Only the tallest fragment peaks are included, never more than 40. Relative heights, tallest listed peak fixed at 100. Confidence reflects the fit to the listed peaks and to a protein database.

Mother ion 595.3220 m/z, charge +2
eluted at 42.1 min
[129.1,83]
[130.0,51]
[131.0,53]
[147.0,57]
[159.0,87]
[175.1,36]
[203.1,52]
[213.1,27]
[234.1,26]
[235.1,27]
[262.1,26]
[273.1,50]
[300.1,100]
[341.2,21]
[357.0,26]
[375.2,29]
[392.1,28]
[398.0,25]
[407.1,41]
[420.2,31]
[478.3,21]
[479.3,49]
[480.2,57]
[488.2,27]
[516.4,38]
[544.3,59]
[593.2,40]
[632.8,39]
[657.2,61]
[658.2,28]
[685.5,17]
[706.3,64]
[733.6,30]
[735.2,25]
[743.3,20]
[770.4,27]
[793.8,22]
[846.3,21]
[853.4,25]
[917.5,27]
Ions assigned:
* 129.1 = y1-H2O
* 131.0 = a2
* 147.0 = y1
* 159.0 = b2
* 273.1 = b3
* 392.1 = a4
* 407.1 = y3
* 420.2 = b4
* 516.4 = y8++
* 544.3 = y4
* 657.2 = y5
* 658.2 = y5 M+1
* 770.4 = y6
* 917.5 = y7
ID: SANFLLHM(ox)LK
Estimated probability: 0.99
Mods: oxidation on M8; Bonds covered: 7 of 9; Observed mass: 1188.629 Da

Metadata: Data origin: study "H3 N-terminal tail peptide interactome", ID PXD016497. The biological source of the sample is Xenopus laevis. Sample details: material: egg extract; extract: biotinylated H3.3 N-terminal tail peptide pull-down, streptavidin beads. Enzyme used for proteolysis: trypsin. Setup: Orbitrap Fusion, HCD. The fragment scans are low resolution (about ±0.5 m/z).